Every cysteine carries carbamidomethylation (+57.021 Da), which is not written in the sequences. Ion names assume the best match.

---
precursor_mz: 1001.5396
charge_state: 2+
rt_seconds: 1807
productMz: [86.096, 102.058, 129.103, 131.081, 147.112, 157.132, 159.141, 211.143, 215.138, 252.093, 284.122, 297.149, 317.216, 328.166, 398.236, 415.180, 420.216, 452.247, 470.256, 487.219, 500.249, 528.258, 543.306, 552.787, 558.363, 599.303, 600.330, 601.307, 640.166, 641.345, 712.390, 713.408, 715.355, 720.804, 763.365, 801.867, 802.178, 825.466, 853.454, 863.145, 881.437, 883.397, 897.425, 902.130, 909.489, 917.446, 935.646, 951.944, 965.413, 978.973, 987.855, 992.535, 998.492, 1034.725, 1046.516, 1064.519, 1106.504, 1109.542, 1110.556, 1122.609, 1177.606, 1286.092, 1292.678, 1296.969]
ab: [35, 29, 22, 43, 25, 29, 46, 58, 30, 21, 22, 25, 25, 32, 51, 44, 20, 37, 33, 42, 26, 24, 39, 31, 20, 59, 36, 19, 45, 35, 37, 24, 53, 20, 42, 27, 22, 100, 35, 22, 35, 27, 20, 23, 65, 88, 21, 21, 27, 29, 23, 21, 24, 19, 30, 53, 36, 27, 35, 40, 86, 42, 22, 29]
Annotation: y1 +K (147.11); y3 +GL (317.22); y5 +PE (543.31); y6 +G (600.33); y7 +D (715.36); y9 +TT (917.45); y10 +F (1064.52); y11 +L (1177.61); y17++ (909.49); b5 (470.26); b6 +E (599.30); b7 +I (712.39); b8 +L (825.47); y1-H2O (129.10); y10-H2O (1046.52); b5-H2O (452.25); a2 (157.13); precursor-H2O++ (992.54); internal-GPE (284.12); internal-LGDE (415.18); Imm-L/I (86.10)
Candidate: AILGDEILLFTTDGPEGLK
Confidence: high
Alternative assignments: none
PTMs: none
Formula: C91H148N20O30
Monoisotopic mass: 2001.0670 Da
Error: -1.2 ppm
Backbone bonds with an ion: 12 of 18
Taxon: Equus caballus
Observed mass: 2001.065 Da

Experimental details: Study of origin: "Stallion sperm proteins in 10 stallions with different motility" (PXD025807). Organism: Equus caballus. Protease for the digest: trypsin. MS2 fragmentation method: CID.